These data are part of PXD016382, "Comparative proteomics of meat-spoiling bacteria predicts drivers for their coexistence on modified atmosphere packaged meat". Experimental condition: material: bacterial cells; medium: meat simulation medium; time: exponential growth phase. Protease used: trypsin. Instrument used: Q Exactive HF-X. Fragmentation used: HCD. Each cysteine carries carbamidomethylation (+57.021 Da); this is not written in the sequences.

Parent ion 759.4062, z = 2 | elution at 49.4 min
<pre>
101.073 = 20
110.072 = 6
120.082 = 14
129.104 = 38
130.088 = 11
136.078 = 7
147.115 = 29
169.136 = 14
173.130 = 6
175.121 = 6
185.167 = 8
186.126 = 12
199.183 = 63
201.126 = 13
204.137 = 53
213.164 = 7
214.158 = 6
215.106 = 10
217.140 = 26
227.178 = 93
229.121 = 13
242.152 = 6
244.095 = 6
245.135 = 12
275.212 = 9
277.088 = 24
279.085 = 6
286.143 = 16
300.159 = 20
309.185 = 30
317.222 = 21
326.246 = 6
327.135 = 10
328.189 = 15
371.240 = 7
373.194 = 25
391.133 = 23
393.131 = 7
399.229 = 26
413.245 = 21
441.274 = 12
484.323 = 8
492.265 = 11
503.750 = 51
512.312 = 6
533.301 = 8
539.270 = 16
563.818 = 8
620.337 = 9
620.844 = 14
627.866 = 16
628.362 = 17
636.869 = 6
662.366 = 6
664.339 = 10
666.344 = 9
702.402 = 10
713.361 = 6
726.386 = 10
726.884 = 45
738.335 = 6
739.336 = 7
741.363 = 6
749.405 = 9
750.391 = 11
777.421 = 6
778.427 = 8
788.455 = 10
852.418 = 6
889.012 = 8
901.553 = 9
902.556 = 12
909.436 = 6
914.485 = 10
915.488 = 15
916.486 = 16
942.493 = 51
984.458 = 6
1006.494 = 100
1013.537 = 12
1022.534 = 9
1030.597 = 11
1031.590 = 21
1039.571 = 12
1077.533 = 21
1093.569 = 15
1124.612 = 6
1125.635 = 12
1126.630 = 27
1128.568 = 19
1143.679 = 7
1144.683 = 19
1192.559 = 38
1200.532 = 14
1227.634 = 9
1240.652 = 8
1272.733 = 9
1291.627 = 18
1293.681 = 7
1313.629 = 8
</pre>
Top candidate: ILVDAPCSGLGLM[Oxidation]R, very strong, 99%
PTMs: oxidation on M13
Elemental formula: C64H112N18O20S2
Calculated mass: 1516.7742 Da
Matched intensity: 37%
Precursor neutral mass: 1516.798 Da
Stretches of unproven order: G9-L10, G11-M13
Ion assignments: 175.121 [y1] | 199.183 [a2] | 227.178 [b2] | 286.143 [int. VDA] | 326.246 [b3] | 328.189 [int. LVD] | 399.229 [int. LVDA] | 441.274 [b4] | 492.265 [y4] | 503.750 [y9++] | 512.312 [b5] | 539.270 [y10++] | 662.366 [y6] | 749.405 [y7] | 750.391 [parent-H2O++] | 909.436 [y8] | 942.493 [y9-CH4SO] | 1006.494 [y9] | 1013.537 [y10-CH4SO] | 1077.533 [y10] | 1192.559 [y11] | 1227.634 [y12-CH4SO] | 1291.627 [y12]